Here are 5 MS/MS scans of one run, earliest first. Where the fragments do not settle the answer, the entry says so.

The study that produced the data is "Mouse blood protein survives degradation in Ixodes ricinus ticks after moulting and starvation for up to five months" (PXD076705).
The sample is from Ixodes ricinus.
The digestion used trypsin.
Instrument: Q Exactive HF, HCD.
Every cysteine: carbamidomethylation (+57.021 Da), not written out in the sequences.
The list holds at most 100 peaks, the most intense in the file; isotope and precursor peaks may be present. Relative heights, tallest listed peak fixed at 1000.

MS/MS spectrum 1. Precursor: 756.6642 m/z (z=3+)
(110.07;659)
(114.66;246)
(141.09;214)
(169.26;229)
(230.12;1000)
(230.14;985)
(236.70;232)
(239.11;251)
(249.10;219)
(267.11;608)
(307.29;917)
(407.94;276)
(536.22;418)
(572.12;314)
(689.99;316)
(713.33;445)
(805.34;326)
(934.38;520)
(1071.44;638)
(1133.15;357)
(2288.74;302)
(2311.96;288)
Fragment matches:
* 805.34 = y8
* 934.38 = y9
* 1071.44 = y10
* 536.22 = y10++
* 267.11 = b2
* 249.10 = b2-H2O
* 239.11 = a2
* 110.07 = Imm-H
First choice: HETTGEDGAVTVHEESGDGQGR, probability 0.60

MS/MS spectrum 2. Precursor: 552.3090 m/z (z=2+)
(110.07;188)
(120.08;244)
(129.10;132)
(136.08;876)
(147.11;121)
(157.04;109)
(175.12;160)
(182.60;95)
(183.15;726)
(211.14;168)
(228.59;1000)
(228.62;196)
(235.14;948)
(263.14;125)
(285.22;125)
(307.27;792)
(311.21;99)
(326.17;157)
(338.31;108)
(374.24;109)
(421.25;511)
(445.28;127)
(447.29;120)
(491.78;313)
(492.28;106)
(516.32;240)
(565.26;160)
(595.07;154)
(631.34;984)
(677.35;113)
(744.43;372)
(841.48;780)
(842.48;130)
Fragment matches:
* 147.11 = y1
* 374.24 = y3
* 445.28 = y4
* 516.32 = y5
* 631.34 = y6
* 744.43 = y7
* 841.48 = y8
* 421.25 = y8++
* 263.14 = b2
* 129.10 = y1-H2O
* 235.14 = a2
* 183.15 = int PI-CO
* 211.14 = int PI
* 326.17 = int PID
* 136.08 = Imm-Y
* 842.48 = y8 13C
First choice: YVPIDAANLK, probability 0.99
Theoretical neutral mass: 1102.6023 Da | Precursor error: +1.1 ppm

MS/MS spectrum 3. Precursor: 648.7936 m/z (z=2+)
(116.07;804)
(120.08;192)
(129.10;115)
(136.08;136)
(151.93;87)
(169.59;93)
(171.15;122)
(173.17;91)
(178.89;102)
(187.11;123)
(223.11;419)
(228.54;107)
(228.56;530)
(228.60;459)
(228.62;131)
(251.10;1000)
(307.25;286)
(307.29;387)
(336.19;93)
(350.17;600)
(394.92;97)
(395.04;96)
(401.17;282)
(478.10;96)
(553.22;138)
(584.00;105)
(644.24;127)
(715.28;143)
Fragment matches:
* 116.07 = y1
* 187.11 = y2
* 251.10 = b2
* 350.17 = b3
* 223.11 = a2
* 401.17 = int PTSD
* 136.08 = Imm-Y
First choice: SYVVPTSDCTAP, probability 0.90
Theoretical neutral mass: 1295.5704 Da | Precursor error: +1.8 ppm | Protein match: Putative vitellogenin (A0A6B0VFW3) | Organism: Ixodes ricinus

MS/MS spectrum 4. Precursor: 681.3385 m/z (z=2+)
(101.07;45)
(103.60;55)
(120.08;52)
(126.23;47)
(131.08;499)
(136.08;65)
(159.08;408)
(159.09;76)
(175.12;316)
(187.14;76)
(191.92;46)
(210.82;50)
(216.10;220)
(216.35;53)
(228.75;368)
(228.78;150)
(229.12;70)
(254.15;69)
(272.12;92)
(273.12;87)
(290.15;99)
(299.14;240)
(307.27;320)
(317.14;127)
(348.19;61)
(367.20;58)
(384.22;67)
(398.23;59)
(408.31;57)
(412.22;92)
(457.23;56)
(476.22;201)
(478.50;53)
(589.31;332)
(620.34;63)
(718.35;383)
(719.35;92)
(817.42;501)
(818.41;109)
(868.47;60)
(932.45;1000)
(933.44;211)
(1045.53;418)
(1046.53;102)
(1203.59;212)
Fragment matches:
* 175.12 = y1
* 290.15 = y2
* 476.22 = y3
* 589.31 = y4
* 718.35 = y5
* 817.42 = y6
* 932.45 = y7
* 1045.53 = y8
* 1203.59 = y10
* 159.08 = b2
* 216.10 = b3
* 317.14 = b4
* 273.12 = y2-NH3
* 299.14 = b4-H2O
* 412.22 = b5-H2O
* 131.08 = a2
* 229.12 = int LD
* 457.23 = int LDVE
* 159.09 = Imm-W
* 719.35 = y5 13C
* 1046.53 = y8 13C
First choice: SAGTLDVELWDR, probability 0.99
Theoretical neutral mass: 1360.6623 Da | Precursor error: +0.1 ppm

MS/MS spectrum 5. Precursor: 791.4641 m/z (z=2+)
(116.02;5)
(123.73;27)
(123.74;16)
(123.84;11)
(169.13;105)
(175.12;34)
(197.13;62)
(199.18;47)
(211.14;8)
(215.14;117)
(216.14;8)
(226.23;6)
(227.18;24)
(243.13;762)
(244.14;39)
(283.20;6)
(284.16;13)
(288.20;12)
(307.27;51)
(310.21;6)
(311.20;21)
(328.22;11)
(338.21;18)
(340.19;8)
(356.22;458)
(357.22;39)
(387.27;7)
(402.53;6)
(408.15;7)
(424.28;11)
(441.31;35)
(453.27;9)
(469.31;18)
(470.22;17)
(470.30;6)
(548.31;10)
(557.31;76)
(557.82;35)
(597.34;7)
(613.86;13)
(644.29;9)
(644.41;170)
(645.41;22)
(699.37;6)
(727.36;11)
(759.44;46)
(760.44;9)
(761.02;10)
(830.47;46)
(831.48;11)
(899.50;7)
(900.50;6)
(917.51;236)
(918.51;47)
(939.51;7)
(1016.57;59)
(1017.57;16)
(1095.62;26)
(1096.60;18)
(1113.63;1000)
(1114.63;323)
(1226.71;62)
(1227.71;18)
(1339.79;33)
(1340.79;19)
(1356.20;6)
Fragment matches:
* 175.12 = y1
* 288.20 = y2
* 387.27 = y3
* 644.41 = y6
* 759.44 = y7
* 830.47 = y8
* 917.51 = y9
* 1016.57 = y10
* 1113.63 = y11
* 557.31 = y11++
* 1226.71 = y12
* 613.86 = y12++
* 1339.79 = y13
* 243.13 = b2
* 356.22 = b3
* 469.31 = b4
* 899.50 = y9-H2O
* 1095.62 = y11-H2O
* 1096.60 = y11-NH3
* 548.31 = y11-H2O++
* 338.21 = b3-H2O
* 215.14 = a2
* 328.22 = a3
* 441.31 = a4
* 169.13 = int PV-CO
* 197.13 = int PV
* 199.18 = int LL-CO
* 211.14 = int LP
* 227.18 = int LL
* 284.16 = int PVS
* 310.21 = int LPV
* 453.27 = int ELLP
* 470.22 = int PVSAD
* 216.14 = a2 13C
* 244.14 = b2 13C
* 357.22 = b3 13C
* 557.82 = y11++ 13C
* 645.41 = y6 13C
* 760.44 = y7 13C
* 831.48 = y8 13C
* 918.51 = y9 13C
* 1017.57 = y10 13C
* 1114.63 = y11 13C
* 1227.71 = y12 13C
* 1340.79 = y13 13C
First choice: IELLPVSADSGLVLR, probability 0.99
Theoretical neutral mass: 1580.9138 Da | Precursor error: -0.1 ppm